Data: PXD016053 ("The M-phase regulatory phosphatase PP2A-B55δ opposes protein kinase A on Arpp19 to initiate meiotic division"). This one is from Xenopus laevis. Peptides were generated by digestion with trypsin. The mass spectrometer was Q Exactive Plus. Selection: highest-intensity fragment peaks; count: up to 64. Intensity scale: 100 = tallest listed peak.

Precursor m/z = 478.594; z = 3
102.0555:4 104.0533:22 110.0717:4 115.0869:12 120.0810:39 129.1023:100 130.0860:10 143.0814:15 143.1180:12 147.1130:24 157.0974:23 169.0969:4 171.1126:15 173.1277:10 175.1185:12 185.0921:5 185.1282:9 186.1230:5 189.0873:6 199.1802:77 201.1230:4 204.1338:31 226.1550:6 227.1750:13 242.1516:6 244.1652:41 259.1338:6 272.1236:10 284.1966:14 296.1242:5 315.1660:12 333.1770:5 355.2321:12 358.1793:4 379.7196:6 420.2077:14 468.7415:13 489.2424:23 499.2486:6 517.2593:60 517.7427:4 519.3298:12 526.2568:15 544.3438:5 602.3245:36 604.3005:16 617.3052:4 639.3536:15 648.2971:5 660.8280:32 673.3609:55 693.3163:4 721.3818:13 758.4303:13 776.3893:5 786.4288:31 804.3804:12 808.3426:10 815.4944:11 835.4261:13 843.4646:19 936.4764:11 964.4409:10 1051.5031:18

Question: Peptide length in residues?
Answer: Residue count: 13.

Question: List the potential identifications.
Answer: IIGVDTNSDKFPK
Confidence: high

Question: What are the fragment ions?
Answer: 129.1023 y1-H2O, 199.1802 a2, 244.1652 y2, 120.0810 imm F, 147.1130 y1, 1051.5031 y9, 604.3005 y11 2+, 526.2568 y9 2+, 284.1966 b3, 835.4261 y7, 227.1750 b2, 721.3818 y6, 468.7415 y8 2+, 519.3298 y4, 936.4764 y8, 272.1236 internal GVD, 130.0860 y1-NH3, 226.1550 y2-H2O, 517.7427 y9-NH3 2+
Probable co-eluting peptide: LSNRPAFMPSEGK/3 at m/z 478.58, with 201.1230 b2, 204.1338 y2, 315.1660 b3, 333.1770 y3, 420.2077 y4, 517.2593 y5, 639.3536 b6, 648.2971 y6, 786.4288 b7